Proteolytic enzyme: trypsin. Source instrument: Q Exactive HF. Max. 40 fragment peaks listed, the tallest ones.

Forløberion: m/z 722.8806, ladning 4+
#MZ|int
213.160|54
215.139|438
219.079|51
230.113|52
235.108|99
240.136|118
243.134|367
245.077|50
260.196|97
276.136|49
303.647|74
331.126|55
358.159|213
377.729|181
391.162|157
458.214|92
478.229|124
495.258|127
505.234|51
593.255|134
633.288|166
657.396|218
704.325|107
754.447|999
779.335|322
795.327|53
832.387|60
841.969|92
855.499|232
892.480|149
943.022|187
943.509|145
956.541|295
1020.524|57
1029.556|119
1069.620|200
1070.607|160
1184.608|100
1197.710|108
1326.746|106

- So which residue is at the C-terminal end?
  K, that is, lysine.

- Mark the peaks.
  213.160 [int. VL], 215.139 [a2], 230.113 [int. QT], 243.134 [b2], 245.077 [int. ED], 260.196 [y2], 276.136 [int. FQ], 358.159 [b3], 377.729 [y7(2+)], 391.162 [int. DFQ], 495.258 [int. PPSNV], 505.234 [b4], 633.288 [b5], 657.396 [y6], 704.325 [b6], 754.447 [y7], 832.387 [b7], 841.969 [y16(2+)], 855.499 [y8], 892.480 [y17(2+)], 943.022 [y18(2+)], 956.541 [y9], 1069.620 [y10], 1197.710 [y11], 1326.746 [y12]

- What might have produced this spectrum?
  LEDFQAQTATTADGIEKLTTPPSNVLK
Chance of being right: 99%

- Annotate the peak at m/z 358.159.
  The signal at m/z 358.159 corresponds to b3, namely the first 3 residues (LED), charge 1+.

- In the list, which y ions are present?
  y2, y6, y7, y8, y9, y10, y11, y12, y16, y17 and y18.

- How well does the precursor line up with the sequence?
  Calculated m/z 722.8776 implies an error of +4.1 ppm.

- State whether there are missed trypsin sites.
  Total missed: 1 (after K17).